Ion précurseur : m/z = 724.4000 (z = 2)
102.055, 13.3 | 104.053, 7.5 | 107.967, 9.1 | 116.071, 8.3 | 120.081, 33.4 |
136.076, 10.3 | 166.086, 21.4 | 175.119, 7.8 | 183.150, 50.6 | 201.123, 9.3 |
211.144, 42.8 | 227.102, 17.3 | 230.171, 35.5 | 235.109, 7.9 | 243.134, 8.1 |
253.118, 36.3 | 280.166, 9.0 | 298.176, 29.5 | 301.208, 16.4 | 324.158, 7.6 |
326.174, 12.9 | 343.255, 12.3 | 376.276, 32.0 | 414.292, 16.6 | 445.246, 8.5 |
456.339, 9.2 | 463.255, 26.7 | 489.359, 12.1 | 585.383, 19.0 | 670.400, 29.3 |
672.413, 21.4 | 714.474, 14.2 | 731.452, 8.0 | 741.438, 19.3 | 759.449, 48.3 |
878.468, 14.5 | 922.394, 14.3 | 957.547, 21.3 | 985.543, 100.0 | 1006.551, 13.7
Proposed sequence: [TMT6plex]-LLESSPEPLSF (confident, 99%)
Modifications: a TMT 6/10/11-plex tag on the N-terminus
Error: +3.1 ppm
Explained intensity: 74%
Bond coverage: 8 of 10
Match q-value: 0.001
Protein match: mRNA (2'-O-methyladenosine-N(6)-)-methyltransferase (Pcif1, A6JXC6)
Organism: Rattus norvegicus
Measured neutral mass: 1446.785 Da
Peptide ends: one end was not made by the enzyme
Residues whose order the peaks leave open: P6-E7, P8-L9
Peaks accounted for:
102.055  immonium E
120.081  immonium F
166.086  y(1)
183.150  internal PL-28
201.123  internal LS
211.144  internal PL
227.102  internal PE
230.171  cleaved tag
235.109  y(2)-18
243.134  internal LE
253.118  y(2)
280.166  internal PLS-18
298.176  internal PLS
324.158  internal PEP
343.255  b(1)
445.246  y(4)-18
456.339  b(2)
463.255  y(4)
585.383  b(3)
672.413  b(4)
731.452  a(5)
741.438  b(5)-18
759.449  b(5)
957.547  a(7)
985.543  b(7)

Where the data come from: Sample: Rattus norvegicus. Recorded for this sample: material: adenohypophysis; multiplexed conditions: negative control and GnRH (gonadorelin) treated. The proteins were cleaved with trypsin. Fragmentation was carried out by HCD, with Q Exactive HF as the instrument.